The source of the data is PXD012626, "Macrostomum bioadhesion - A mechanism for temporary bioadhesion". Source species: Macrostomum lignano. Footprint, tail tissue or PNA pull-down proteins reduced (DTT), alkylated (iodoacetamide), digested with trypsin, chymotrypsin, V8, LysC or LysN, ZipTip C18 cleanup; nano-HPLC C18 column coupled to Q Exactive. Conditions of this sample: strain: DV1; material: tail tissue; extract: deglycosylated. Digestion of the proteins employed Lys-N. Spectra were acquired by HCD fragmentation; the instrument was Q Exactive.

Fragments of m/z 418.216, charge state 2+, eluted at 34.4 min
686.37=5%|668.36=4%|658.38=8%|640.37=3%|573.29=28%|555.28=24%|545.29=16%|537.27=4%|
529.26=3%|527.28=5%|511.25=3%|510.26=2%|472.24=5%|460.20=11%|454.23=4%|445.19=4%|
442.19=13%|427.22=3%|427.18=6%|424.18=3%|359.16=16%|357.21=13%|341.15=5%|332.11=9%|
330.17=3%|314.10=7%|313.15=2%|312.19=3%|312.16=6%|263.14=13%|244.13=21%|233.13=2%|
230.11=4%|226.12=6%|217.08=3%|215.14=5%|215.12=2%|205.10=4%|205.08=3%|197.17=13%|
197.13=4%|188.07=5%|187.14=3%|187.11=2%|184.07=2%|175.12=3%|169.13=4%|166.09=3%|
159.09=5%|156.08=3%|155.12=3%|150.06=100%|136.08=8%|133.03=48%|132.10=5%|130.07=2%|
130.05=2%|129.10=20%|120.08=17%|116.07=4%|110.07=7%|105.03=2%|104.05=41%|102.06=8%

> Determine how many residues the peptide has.
A total of 7 residues.

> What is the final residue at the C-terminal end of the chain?
Methionine, symbol M.

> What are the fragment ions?
y1 +M 150.06; y2 +L 263.14; b2 +KD 244.13; b3 +D 359.16; b4 +T 460.20; b5 +L 573.29; b6 +L 686.37; b2-H2O 226.12; b3-H2O 341.15; b4-H2O 442.19; b5-H2O 555.28; b6-H2O 668.36; a5 545.29; a6 658.38; int(TL-CO) 187.14; int(TL-H2O) 197.13; int(TL) 215.14; int(DT) 217.08; int(DTL-H2O) 312.16; int(DDT-H2O) 314.10; int(DTL) 330.17; int(DDT) 332.11; int(DDTL) 445.19; immonium M 104.05

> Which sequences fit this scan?
KDDTLLM - very high

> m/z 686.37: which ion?
Assignment for m/z 686.37: b6, i.e. the first 6 residues (KDDTLL), charge 1+.

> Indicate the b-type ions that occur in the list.
b2, b3, b4, b5 and b6.